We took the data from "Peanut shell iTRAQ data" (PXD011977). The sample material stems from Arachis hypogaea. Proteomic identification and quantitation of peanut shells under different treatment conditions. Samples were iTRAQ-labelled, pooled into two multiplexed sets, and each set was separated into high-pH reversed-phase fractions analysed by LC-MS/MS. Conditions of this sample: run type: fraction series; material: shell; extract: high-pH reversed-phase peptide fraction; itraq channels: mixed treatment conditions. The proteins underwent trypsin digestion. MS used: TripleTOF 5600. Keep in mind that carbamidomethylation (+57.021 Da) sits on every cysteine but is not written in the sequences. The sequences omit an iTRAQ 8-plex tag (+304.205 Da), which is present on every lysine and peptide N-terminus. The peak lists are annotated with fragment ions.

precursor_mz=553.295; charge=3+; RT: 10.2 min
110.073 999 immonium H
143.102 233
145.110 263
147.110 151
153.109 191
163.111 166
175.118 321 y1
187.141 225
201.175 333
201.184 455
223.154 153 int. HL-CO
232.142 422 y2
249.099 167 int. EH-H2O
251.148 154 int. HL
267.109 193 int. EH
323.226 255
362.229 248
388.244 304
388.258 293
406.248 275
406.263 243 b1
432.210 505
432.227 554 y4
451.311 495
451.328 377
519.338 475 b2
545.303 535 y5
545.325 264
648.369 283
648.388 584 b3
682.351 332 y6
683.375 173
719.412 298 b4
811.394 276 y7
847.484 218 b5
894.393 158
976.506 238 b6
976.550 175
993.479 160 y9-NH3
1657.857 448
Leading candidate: TLEAQEHLAEGR - 0.99
Cleavages seen: 10 of 11; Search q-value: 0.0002; Order not shown by the fragments: A9-E10